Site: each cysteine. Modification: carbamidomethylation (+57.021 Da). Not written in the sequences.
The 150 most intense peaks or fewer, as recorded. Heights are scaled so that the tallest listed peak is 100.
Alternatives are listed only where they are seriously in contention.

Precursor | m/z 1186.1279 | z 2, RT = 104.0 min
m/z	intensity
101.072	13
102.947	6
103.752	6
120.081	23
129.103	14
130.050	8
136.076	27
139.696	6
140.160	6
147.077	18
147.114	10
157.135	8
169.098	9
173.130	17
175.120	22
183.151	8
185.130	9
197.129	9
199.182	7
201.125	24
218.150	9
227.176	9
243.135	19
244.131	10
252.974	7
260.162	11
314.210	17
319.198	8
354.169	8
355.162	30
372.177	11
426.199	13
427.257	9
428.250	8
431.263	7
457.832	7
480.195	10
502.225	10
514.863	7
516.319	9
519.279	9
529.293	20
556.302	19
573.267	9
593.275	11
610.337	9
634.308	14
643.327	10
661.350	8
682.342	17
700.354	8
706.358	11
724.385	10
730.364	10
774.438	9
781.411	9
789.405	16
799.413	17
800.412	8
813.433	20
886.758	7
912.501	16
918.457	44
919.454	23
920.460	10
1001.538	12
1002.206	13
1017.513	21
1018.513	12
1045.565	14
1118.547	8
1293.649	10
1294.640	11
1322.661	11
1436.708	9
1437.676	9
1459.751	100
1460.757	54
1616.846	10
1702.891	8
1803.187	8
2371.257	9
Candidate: ALLEELSGVPVTMEIASDLLDR
Conf.: very likely
Formula: C103H175N25O36S | Calculated mass: 2370.2352 Da | Precursor error: +2.5 ppm | Explained intensity: 32% | Cleavages seen: 9 of 21 | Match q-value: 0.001 | Protein match: glutamine--fructose-6-phosphate transaminase (isomerizing) (AXG93_1587s1310, A0A176WP27) | Location: 397-418 | Taxon: Marchantia polymorpha | Residues the ladder does not order: A1-L2, L3-E4, S7-G8, P10-I15, A16-D18, L19-D21
Assignments: 175.12 [y(1)+], 516.32 [y(4)+], 789.41 [y(7)+], 1459.75 [y(13)+], 730.36 [y(13)++], 1702.89 [y(16)+], 185.13 [b(2)+], 427.26 [b(4)+], 556.30 [b(5)+], 813.43 [b(8)+], 912.50 [b(9)+], 700.35 [y(6)-H2O+], 799.41 [y(15)-H2O++], 157.14 [a(2)+], 2371.26 [p+], 244.13 [internal SGV], 354.17 [internal LEE-H2O], 372.18 [internal LEE], 1460.76 [y(13)+ isotope]

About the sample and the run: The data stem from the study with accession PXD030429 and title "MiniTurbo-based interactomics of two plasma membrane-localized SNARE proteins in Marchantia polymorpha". Species sampled: Marchantia polymorpha. The study sets up miniTurbo-based proximity biotin labelling in the liverwort Marchantia polymorpha, using the plasma membrane SNARE proteins MpSYP12A and MpSYP13B as baits. Streptavidin pulldowns are compared with a Myc co-immunoprecipitation approach to identify candidate interactors of each SNARE. The protein sample was treated with trypsin for digestion. For these measurements the instrument was Q Exactive and fragmentation was done by HCD.